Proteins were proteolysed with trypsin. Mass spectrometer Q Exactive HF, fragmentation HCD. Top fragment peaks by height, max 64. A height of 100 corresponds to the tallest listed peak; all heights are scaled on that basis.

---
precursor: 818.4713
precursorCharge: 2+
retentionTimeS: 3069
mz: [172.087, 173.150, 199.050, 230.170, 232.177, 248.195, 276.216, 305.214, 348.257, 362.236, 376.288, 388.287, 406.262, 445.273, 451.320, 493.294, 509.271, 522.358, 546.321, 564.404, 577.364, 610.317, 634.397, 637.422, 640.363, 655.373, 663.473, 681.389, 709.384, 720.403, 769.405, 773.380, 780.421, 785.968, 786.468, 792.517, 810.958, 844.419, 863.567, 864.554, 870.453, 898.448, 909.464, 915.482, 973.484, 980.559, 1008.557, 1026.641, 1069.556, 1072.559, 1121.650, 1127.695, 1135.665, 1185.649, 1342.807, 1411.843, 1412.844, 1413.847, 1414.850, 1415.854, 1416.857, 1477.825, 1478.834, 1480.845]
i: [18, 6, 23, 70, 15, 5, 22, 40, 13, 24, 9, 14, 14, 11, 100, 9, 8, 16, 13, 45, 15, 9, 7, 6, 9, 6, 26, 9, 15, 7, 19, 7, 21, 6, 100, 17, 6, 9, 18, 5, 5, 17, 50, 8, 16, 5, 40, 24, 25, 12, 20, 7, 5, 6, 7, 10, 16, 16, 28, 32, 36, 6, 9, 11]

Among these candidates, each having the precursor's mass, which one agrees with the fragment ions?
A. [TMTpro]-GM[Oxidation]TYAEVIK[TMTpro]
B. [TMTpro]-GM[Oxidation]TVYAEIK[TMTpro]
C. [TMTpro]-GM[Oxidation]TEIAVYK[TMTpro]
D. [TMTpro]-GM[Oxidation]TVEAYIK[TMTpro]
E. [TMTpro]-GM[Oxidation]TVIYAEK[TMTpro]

A
Matched b and y ion counts: 9 for A, 6 for B, 4 for C, 7 for D and 5 for E.

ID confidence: almost certain
Peak assignments: whole tag = 305.214, b1 = 362.236, b2-CH4SO = 445.273, y1 = 451.320, b2 = 509.271, b3-CH4SO = 546.321, y2 = 564.404, b3 = 610.317, y3 = 663.473, b4-CH4SO = 709.384, b4 = 773.380, b5-CH4SO = 780.421, parent-CH4SO++ = 786.468, y4 = 792.517, b5 = 844.419, b6-CH4SO = 909.464